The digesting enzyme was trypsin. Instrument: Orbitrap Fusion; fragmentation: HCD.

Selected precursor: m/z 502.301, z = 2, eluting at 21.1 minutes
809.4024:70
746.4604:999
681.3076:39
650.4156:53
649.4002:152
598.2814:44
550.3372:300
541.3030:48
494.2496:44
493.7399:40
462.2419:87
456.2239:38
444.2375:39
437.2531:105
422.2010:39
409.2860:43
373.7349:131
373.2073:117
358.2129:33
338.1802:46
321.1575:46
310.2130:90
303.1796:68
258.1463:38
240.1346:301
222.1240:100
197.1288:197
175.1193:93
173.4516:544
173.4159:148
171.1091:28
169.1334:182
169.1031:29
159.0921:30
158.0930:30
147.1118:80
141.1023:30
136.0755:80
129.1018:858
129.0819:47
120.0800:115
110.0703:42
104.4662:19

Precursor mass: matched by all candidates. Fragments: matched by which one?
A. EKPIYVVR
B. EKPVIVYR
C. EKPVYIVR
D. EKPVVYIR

Answer B: EKPVIVYR.

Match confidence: 99%
Matched peaks: Y immonium 136.0755; y1-17 158.0930; int(PV-28) 169.1334; y1 175.1193; int(PV) 197.1288; b2-18 240.1346; b2 258.1463; int(PVI) 310.2130; y2-17 321.1575; y2 338.1802; y6^2 373.7349; int(PVIV) 409.2860; y3 437.2531; y4 550.3372; y5 649.4002; y6 746.4604